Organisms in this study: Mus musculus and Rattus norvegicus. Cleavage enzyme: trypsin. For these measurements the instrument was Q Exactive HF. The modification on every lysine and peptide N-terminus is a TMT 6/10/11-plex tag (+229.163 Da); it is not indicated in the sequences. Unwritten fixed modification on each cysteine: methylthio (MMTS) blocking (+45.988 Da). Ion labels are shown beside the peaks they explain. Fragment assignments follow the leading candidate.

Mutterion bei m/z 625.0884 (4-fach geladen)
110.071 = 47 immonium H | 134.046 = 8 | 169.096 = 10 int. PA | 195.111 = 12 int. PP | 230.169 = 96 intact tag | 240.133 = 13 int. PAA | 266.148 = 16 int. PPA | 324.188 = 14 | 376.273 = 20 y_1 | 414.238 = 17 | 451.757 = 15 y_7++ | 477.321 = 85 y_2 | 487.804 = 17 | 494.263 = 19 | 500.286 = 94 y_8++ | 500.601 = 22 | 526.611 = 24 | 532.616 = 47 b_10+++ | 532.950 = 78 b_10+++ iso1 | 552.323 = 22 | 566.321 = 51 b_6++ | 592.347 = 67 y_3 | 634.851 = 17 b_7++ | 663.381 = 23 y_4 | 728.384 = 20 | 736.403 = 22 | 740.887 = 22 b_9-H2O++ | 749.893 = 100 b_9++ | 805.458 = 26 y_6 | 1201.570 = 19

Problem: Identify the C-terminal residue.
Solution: Lysine, written K.

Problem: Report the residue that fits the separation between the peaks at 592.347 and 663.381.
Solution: With a residue mass of 71.037, alanine (A) matches the gap of 71.034.

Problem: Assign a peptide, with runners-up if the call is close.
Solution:
1. AQEKSEHTEPPAAADTK 0.99

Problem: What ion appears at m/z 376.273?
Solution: The peak at m/z 376.273 is the ion y_1, which here means the last residue (K), charge 1+.

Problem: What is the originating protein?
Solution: Na(+)/H(+) exchange regulatory cofactor NHE-RF1 (Nherf1, Q9JJ19, Rattus norvegicus), residues 113 to 129.

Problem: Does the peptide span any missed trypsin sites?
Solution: Missed sites: 1, after K4.